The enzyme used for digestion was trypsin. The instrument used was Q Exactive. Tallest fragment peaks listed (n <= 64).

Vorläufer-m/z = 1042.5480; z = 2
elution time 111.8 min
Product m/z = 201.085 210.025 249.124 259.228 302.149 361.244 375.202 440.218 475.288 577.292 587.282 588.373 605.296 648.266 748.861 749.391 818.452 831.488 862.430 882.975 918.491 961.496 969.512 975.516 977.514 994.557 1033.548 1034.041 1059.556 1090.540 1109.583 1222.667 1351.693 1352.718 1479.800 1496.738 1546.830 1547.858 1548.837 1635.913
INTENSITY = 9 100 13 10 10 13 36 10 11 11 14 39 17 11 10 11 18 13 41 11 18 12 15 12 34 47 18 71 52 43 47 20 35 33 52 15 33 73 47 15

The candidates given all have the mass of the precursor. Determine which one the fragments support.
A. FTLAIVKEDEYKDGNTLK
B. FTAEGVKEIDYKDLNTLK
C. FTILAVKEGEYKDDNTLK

Select B (FTAEGVKEIDYKDLNTLK). b and y ions matched in the spectrum: 6 for A, 19 for B and 6 for C.

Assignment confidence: secure
What each peak is:
201.085	internal AE
249.124	b2
302.149	b3-H2O
361.244	y3
475.288	y4
587.282	b6-H2O
588.373	y5
605.296	b6
748.861	b13++
818.452	y14++
831.488	y7
862.430	b8
882.975	y15++
918.491	y16++
975.516	b9
994.557	y8
1033.548	parent-H2O++
1034.041	parent-NH3++
1090.540	b10
1109.583	y9
1222.667	y10
1479.800	y12
1496.738	b13
1635.913	y14